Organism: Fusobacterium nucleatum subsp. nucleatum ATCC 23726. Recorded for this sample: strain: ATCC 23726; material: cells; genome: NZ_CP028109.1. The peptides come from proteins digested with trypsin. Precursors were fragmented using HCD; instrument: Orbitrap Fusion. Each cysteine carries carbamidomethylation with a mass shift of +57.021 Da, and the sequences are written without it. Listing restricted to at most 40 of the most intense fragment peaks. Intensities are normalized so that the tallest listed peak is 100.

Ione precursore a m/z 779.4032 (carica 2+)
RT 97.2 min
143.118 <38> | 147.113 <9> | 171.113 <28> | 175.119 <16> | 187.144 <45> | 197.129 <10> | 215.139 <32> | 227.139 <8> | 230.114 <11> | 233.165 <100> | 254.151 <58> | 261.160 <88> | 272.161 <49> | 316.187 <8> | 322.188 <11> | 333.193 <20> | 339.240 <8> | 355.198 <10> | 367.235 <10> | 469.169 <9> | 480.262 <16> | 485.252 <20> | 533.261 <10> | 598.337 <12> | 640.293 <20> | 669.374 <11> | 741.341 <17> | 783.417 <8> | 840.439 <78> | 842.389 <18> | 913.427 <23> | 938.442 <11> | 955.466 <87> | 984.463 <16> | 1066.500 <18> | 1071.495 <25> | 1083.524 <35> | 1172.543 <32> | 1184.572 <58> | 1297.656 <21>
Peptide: IFITQN(+0.98)GNALYFR 0.99
PTMs: deamidation on N6
Theoretical neutral mass: 1556.7987 Da
Matched intensity: 61%
Bonds covered: 11 of 12
Organism: Fusobacterium nucleatum
Neutral mass: 1556.792 Da
Order taken from the database: I1-F2
Peak assignments:
mz,ion
233.17,a2
261.16,b2
955.47,y8
840.44,y7
1184.57,y10
187.14,IT-CO internal
1083.52,y9
215.14,IT internal
1297.66,y11
485.25,y3
1066.50,y9-NH3
175.12,y1
598.34,y4
938.44,y8-NH3
322.19,y2
669.37,y5
230.11,TQ internal
197.13,IT-H2O internal
783.42,y6